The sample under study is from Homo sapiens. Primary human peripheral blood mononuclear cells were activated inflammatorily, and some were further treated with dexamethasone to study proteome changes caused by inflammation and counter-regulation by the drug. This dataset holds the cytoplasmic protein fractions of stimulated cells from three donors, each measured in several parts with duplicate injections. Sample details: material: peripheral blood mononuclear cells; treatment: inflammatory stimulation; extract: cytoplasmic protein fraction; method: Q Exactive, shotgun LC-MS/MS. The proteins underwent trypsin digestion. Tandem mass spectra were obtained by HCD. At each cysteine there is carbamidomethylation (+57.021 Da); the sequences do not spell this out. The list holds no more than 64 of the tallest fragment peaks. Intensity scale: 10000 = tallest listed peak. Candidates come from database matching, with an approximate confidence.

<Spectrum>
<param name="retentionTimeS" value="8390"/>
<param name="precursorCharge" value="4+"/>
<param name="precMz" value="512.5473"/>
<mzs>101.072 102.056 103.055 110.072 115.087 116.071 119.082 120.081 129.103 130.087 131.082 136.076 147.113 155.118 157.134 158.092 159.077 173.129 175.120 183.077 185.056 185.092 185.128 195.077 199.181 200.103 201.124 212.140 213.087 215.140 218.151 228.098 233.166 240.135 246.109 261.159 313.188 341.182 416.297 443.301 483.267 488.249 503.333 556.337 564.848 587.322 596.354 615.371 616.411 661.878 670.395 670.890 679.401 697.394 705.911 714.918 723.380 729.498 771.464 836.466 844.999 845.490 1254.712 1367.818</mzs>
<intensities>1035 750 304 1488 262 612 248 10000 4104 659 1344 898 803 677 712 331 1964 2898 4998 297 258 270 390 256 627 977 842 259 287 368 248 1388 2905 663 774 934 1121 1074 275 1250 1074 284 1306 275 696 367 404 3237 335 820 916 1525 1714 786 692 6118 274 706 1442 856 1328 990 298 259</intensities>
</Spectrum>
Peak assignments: 175.120 (y1 +R) | 416.297 (y3 +LK) | 503.333 (y4 +S) | 616.411 (y5 +I) | 729.498 (y6 +L) | 443.301 (y7(2+) +R) | 564.848 (y9(2+) +QD) | 615.371 (y10(2+) +T) | 679.401 (y11(2+) +Q) | 714.918 (y12(2+) +A) | 771.464 (y13(2+) +L) | 844.999 (y14(2+) +F) | 159.077 (b2 +TG) | 246.109 (b3 +S) | 158.092 (y1-NH3) | 556.337 (y9-NH3(2+)) | 670.395 (y11-H2O(2+)) | 670.890 (y11-NH3(2+)) | 705.911 (y12-H2O(2+)) | 228.098 (b3-H2O) | 341.182 (b4-H2O) | 488.249 (b5-H2O) | 131.082 (a2) | 157.134 (int. LA-CO) | 173.129 (int. SI-CO) | 185.128 (int. LA) | 200.103 (int. AQ) | 201.124 (int. SI) | 233.166 (int. IF-CO) | 261.159 (int. IF) | 313.188 (int. LAQ) | 101.072 (immonium Q) | 120.081 (immonium F)
Likeliest peptide: TGSIFLAQTQDRLISLKR, probability 99%
Chemical formula: C90H155N27O27
Monoisotopic mass: 2046.1586 Da
Precursor error: +0.7 ppm
Explained intensity: 73%
Species: Homo sapiens
Observed mass: 2046.160 Da